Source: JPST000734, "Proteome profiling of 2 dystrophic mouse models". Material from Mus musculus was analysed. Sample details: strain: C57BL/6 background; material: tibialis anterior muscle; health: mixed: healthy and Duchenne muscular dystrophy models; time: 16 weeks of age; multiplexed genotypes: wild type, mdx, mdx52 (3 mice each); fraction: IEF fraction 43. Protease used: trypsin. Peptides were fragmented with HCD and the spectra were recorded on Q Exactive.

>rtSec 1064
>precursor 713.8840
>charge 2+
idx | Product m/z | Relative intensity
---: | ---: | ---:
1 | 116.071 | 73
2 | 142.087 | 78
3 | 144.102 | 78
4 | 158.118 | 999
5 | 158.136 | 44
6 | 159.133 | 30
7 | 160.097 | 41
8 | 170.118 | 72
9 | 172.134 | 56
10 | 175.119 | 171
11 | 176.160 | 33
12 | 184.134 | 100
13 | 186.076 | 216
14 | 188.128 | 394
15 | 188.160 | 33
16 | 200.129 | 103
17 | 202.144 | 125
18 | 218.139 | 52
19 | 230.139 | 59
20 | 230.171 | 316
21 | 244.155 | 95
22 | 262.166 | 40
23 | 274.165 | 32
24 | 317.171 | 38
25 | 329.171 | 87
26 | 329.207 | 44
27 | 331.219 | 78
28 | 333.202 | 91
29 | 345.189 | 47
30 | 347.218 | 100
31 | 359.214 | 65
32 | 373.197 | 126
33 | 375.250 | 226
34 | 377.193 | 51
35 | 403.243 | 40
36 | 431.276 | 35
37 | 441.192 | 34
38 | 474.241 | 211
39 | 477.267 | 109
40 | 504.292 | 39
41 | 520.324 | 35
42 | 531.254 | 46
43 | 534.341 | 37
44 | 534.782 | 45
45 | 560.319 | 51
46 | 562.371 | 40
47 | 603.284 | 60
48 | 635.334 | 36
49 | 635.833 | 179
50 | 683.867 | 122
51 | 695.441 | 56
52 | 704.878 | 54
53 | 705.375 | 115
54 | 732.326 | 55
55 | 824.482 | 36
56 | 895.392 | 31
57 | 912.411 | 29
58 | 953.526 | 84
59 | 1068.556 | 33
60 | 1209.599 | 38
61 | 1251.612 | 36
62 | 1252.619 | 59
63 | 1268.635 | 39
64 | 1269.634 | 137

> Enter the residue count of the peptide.
7 residues long.

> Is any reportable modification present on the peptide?
Yes - a TMT 6/10/11-plex tag on the N-terminus and a TMT 6/10/11-plex tag on K6.

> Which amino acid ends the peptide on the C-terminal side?
Arginine, i.e. R.

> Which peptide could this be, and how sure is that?
[+229.1629]-EDEEYK[+229.1629]R
Certainty: 0.99

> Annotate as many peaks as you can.
175.119 → y1
230.171 → cleaved tag
331.219 → a1
359.214 → b1
474.241 → b2
477.267 → y5^2+
534.782 → y6^2+
603.284 → b3
695.441 → y3
704.878 → precursor-H2O^2+
705.375 → precursor-NH3^2+
732.326 → b4
824.482 → y4
895.392 → b5
953.526 → y5
1068.556 → y6